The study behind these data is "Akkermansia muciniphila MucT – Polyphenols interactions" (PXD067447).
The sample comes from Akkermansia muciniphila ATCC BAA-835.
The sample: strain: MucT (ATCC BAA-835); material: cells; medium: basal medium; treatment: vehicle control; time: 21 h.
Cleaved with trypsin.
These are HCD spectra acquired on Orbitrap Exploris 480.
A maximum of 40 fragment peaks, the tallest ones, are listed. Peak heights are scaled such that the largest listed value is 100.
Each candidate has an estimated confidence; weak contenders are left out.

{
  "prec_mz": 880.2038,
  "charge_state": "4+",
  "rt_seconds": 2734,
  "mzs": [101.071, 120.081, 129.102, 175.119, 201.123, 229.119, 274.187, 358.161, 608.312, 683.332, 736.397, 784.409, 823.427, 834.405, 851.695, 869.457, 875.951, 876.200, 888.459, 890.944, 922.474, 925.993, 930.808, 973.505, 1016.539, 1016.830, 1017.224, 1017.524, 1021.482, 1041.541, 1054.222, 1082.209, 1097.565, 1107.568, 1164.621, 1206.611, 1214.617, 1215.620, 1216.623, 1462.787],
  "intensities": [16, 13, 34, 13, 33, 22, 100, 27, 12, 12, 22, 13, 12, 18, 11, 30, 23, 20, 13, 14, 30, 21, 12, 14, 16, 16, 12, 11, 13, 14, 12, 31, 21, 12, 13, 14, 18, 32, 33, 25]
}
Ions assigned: 175.12: y1+, 274.19: y2+, 736.40: y6+, 922.47: y7+, 1164.62: y10+, 784.41: y14++, 869.46: y16++, 925.99: y17++, 1041.54: y19++, 930.81: y25+++, 973.51: y26+++, 1054.22: y28+++, 229.12: b2+, 358.16: b3+, 1107.57: b9+, 683.33: b11++, 834.41: b14++, 890.94: b15++, 1082.21: b29+++, 201.12: a2+, 875.95: prec-NH3++++, 101.07: Imm-Q, 120.08: Imm-F, 876.20: prec-NH3++++ iso1
Peptide call: DLELEKELHEEACKLGLGAQFGGKWYALDVR (prob. 0.99)
Modified residues: none
Elemental formula: C158H245N41O48S
Calculated monoisotopic mass: 3516.7711 Da
Error: +4.2 ppm
Cleavages seen: 15 of 30
Organism: Akkermansia muciniphila
Precursor neutral mass: 3516.786 Da
Order not shown by the fragments: D1-L2, L4-E5, E7-H9, C13-K14, G16-L17, G18-F21, G22-K24, Y26-D29